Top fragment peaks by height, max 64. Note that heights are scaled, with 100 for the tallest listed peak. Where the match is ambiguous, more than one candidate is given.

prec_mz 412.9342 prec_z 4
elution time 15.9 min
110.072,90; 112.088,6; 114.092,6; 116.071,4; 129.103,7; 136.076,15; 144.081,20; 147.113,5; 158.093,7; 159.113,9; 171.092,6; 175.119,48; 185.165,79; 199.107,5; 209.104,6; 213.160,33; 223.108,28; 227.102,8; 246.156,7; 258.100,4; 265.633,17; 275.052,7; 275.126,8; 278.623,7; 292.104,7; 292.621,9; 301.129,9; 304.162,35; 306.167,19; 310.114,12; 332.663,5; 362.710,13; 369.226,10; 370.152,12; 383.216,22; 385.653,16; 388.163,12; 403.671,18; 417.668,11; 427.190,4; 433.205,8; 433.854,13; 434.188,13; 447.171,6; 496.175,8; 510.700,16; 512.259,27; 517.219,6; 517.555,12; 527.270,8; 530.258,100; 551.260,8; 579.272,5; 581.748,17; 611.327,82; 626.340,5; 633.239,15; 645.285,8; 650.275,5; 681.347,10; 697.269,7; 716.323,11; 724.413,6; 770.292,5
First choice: VSYHHGN(+0.98)HADPEER
ID confidence: near certain
PTMs: deamidation on N7
Theoretical neutral mass: 1647.7026 Da
Share of listed intensity explained: 43%
Source protein: Peroxisomal sarcosine oxidase (PIPOX, Q9P0Z9)
Location: 270-283
Organism: Homo sapiens
Residues the ladder does not order: S2-Y3, H5-N7
Interpreted peaks:
m/z 110.072: Imm-H
m/z 112.088: Imm-R-NH3
m/z 136.076: Imm-Y
m/z 158.093: y1-NH3
m/z 159.113: a2
m/z 175.119: y1
m/z 265.633: y4²⁺
m/z 304.162: y2
m/z 310.114: int(HGN(+0.98))
m/z 370.152: int(SYH-H2O)
m/z 388.163: int(SYH)
m/z 427.190: y7²⁺
m/z 433.205: y3
m/z 433.854: y11³⁺
m/z 434.188: y11³⁺+i
m/z 447.171: int(HHGN(+0.98))
m/z 517.219: y13³⁺
m/z 530.258: y4
m/z 581.748: y10²⁺
m/z 645.285: y5
m/z 650.275: y11²⁺
m/z 716.323: y6

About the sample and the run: The material is from Homo sapiens. Sample details: method: Q Exactive, LC-MS/MS. Digestion protease: trypsin. Fragmentation method: HCD.